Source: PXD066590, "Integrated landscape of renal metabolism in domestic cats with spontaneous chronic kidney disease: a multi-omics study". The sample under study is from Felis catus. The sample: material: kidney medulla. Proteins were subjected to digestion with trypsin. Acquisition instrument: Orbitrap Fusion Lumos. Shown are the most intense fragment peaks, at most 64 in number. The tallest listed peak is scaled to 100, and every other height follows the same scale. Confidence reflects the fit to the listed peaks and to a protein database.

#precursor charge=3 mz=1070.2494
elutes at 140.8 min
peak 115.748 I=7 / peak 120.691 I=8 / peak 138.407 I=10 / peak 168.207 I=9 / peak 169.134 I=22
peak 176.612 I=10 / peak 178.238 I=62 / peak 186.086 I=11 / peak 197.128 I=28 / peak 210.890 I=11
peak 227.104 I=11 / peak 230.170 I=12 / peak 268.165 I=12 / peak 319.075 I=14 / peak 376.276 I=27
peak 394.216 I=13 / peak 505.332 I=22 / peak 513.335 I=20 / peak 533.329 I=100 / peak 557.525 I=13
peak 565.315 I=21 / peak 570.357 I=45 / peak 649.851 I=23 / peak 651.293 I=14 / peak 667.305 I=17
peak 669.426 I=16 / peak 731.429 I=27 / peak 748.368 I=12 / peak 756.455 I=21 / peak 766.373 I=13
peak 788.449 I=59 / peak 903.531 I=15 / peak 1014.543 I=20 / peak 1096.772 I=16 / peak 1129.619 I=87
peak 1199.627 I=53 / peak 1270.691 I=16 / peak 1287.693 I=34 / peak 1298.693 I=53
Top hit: (+229.16)-FGVPTGPEGQVPVAGLSVSAPEFSVGHK(+229.16)
Confidence: 99%
Other contenders: -
Formula: C141[13C]8H232N34[15N]2O42
Precursor mass error: -2.2 ppm
Bonds covered: 14 of 27
Source protein: AHNAK nucleoprotein (AHNAK, A0ABI8ARF9)
Observed mass: 3207.726 Da
Fragment ions: 376.28 -> y1, 513.34 -> y2, 570.36 -> y3, 669.43 -> y4, 756.46 -> y5, 903.53 -> y6, 1129.62 -> y8, 565.32 -> y8^2, 1287.69 -> y10, 533.33 -> b3, 731.43 -> b5, 788.45 -> b6, 1014.54 -> b8, 1199.63 -> b10, 1298.69 -> b11, 505.33 -> a3, 169.13 -> internal-VP-CO, 186.09 -> internal-GQ, 197.13 -> internal-VP, 227.10 -> internal-PE, 268.17 -> internal-PVA, 230.17 -> tag ion